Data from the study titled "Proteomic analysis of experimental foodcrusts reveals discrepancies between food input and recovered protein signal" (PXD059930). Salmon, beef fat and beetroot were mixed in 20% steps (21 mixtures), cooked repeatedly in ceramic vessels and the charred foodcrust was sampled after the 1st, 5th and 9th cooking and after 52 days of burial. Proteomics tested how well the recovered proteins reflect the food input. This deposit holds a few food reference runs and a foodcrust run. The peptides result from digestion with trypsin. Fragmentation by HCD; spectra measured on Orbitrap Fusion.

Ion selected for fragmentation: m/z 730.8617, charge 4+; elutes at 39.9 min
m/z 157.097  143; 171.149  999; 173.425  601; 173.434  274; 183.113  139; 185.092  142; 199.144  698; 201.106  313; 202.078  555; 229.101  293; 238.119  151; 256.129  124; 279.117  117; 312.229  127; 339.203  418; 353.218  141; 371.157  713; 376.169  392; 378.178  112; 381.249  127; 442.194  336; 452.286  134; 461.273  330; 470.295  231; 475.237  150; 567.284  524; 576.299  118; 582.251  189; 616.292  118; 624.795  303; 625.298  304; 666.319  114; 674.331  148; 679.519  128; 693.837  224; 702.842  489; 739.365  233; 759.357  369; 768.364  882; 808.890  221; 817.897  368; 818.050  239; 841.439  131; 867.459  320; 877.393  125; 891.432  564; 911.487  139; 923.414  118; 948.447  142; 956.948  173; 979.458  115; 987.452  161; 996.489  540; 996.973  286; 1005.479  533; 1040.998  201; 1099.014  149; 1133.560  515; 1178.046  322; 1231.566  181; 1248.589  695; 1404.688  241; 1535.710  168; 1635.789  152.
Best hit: VVISAPSADAPMFVMGVN[+0.9840]HEKYDNSLK
Estimated confidence: high
Other candidates: -
Chemical formula: C129H202N32O41S2; Monoisotopic mass: 2919.4147 Da; Precursor mass error: +1.0 ppm; Share of listed intensity explained: 74%; Bonds covered: 17 of 26; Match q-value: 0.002; Order taken from the database: S4-A5, P6-D9, H19-E20, N24-K27
Ion assignments: {"y4": 461.273, "y5": 576.299, "y6": 739.365, "y7": 867.459, "y9": 1133.560, "y9^2": 567.284, "y10": 1248.589, "y10^2": 624.795, "y11^2": 674.331, "y12": 1404.688, "y12^2": 702.842, "y13": 1535.710, "y13^2": 768.364, "y14^2": 817.897, "y15^2": 891.432, "y16^2": 956.948, "y17^2": 1005.479, "y18^2": 1040.998, "b2": 199.144, "b3": 312.229, "b5": 470.295, "b10": 911.487, "y10-17": 1231.566, "y12-18^2": 693.837, "y13-18^2": 759.357, "y14-18^2": 808.890, "y16-17^2": 948.447, "y17-17^2": 996.973, "b4-18": 381.249, "b5-18": 452.286, "a2": 171.149, "internal GV": 157.097, "internal PS": 185.092, "internal PM-28": 201.106, "internal PM": 229.101, "internal SAP-18": 238.119, "internal SAP": 256.129, "internal MF": 279.117, "internal PSAD": 371.157, "internal PMF": 376.169, "internal PSADA": 442.194, "internal PMFV": 475.237, "y10^2 M+1": 625.298}